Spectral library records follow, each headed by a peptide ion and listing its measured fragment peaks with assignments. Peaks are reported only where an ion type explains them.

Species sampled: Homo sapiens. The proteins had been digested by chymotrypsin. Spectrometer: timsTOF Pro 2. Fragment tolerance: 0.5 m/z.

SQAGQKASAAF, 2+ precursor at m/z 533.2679
850.45; 9999 = y9 | 829.42; 5693 = b9 | 851.45; 5521 = y9 isotope | 779.41; 5088 = y8 | 830.43; 3126 = b9 isotope
900.45; 2377 = b10 | 780.42; 2299 = y8 isotope | 882.40; 1981 = b10-H2O | 811.41; 1891 = b9-H2O | 740.38; 1826 = b8-H2O
901.46; 1762 = b10 isotope | 594.34; 1717 = y6 | 758.39; 1697 = b8
P(correct): 99%

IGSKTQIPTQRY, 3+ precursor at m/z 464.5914
664.36; 9999 = y5 | 615.37; 4431 = b6 | 639.86; 2499 = y11++ | 567.31; 1636 = y4 | 616.37; 1317 = b6 isotope
728.44; 1256 = b7 | 630.86; 1091 = y11-H2O++ | 332.71; 991 = y5++ | 646.35; 592 = y5-H2O | 1006.52; 525 = y8
567.80; 415 = y9++ | 777.44; 362 = y6 | 308.21; 322 = b6++ | 611.35; 313 = y10++ | 905.49; 285 = y7
P(correct): 99%